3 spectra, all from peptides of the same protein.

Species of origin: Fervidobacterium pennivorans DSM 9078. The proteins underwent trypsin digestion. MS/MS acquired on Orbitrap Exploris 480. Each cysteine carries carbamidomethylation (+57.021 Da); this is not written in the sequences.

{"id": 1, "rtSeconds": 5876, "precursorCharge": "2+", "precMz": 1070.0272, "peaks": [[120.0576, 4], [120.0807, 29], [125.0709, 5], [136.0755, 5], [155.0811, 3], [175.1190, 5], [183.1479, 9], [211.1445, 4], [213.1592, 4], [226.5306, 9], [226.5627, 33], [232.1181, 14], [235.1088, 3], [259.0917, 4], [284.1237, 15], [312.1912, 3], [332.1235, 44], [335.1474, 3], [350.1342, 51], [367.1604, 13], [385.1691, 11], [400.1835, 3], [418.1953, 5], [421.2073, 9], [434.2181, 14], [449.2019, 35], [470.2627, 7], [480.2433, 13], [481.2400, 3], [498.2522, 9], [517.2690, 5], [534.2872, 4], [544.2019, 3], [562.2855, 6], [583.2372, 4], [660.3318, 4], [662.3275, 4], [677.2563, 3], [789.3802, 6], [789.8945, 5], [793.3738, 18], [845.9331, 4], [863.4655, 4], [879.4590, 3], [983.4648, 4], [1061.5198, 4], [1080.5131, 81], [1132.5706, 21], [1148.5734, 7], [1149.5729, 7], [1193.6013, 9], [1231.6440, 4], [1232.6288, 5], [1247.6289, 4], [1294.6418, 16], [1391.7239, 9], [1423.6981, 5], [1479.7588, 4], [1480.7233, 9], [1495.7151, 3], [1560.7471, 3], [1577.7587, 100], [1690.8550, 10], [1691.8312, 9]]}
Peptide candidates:
- DSFVLPGETIPSAYLDVCR (very strong)
Peak assignments:
1577.7587 → y14
1080.5131 → y9
350.1342 → b3
332.1235 → b3-H2O
449.2019 → b4
120.0807 → imm F
1294.6418 → y11
284.1237 → internal PGE
434.2181 → y3
385.1691 → internal PGET
1690.8550 → y15
183.1479 → internal LP-CO
1193.6013 → y10
1480.7233 → y13
421.2073 → a4
498.2522 → internal PGETI
789.3802 → y14++
562.2855 → b5
175.1190 → y1
1423.6981 → y12
136.0755 → imm Y
662.3275 → y5
1061.5198 → p-NH3++
213.1592 → internal VL
211.1445 → internal LP
845.9331 → y15++
983.4648 → y8
335.1474 → y2
1560.7471 → y14-NH3
312.1912 → internal TIP
155.0811 → internal PG
235.1088 → internal SF

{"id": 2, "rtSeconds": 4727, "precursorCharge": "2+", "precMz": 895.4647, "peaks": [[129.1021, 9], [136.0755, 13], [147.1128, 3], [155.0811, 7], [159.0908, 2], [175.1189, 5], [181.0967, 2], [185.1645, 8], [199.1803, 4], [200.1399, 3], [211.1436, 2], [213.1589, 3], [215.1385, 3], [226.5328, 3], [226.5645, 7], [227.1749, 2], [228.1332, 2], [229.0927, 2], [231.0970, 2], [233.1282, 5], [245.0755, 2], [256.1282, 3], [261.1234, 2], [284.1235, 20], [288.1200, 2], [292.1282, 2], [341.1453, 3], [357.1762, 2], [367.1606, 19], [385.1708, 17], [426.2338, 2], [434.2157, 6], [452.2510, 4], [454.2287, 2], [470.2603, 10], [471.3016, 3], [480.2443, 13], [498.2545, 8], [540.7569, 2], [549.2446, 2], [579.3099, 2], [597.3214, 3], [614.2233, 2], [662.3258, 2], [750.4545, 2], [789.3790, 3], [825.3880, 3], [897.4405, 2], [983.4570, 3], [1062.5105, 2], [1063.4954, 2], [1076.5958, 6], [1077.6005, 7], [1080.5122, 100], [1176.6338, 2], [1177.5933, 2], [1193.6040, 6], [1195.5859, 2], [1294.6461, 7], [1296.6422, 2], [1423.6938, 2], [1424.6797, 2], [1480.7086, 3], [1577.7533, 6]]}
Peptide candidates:
- VLPGETIPSAYLDVCR (very strong)
Peak assignments:
1080.5122 → y9
284.1235 → internal PGE
385.1708 → internal PGET
136.0755 → imm Y
498.2545 → internal PGETI
185.1645 → a2
1294.6461 → y11
155.0811 → internal PG
1193.6040 → y10
1577.7533 → y14
434.2157 → y3
175.1189 → y1
789.3790 → y14++
983.4570 → y8
1480.7086 → y13
256.1282 → internal PSA
825.3880 → y6
213.1589 → b2
597.3214 → b6
215.1385 → internal TI
1063.4954 → y9-NH3
579.3099 → b6-H2O
1062.5105 → y9-H2O
540.7569 → y9++
288.1200 → internal GET
1423.6938 → y12
549.2446 → y4
211.1436 → internal LP
662.3258 → y5
231.0970 → internal ET

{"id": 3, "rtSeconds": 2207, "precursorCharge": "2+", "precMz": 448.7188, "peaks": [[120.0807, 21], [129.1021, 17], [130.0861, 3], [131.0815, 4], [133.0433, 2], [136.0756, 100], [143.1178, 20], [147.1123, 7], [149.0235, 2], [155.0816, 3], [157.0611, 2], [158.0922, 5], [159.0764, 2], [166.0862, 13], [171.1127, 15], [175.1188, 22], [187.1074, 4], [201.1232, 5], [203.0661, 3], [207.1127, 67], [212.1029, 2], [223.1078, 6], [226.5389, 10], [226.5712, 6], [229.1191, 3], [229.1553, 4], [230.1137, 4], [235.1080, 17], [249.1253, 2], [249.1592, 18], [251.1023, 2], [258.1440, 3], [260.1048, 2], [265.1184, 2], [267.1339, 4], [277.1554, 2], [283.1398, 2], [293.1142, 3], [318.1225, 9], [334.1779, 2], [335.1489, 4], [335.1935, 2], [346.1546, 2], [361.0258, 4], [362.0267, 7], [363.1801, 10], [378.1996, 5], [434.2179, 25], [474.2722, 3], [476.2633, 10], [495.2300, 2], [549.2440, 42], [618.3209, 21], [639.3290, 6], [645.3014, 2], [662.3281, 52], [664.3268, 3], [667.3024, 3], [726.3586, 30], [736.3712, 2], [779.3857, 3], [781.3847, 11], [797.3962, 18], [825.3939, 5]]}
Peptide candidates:
- AYLDVCR (very strong)
Peak assignments:
136.0756 → imm Y
207.1127 → a2
662.3281 → y5
549.2440 → y4
434.2179 → y3
175.1188 → y1
249.1592 → internal YL-CO
235.1080 → b2
318.1225 → y2-NH3
201.1232 → internal LD-CO
158.0922 → y1-NH3
825.3939 → y6
335.1489 → y2
229.1191 → internal LD
133.0433 → imm C(cam)
277.1554 → internal YL
260.1048 → internal VC
645.3014 → y5-NH3

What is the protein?
Corrinoid adenosyltransferase (Ferpe_0369, H9UAG6).

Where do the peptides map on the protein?
DSFVLPGETIPSAYLDVCR (102-120), VLPGETIPSAYLDVCR (105-120), AYLDVCR (114-120).

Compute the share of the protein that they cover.
Together they cover 19 out of 174 residues (11%).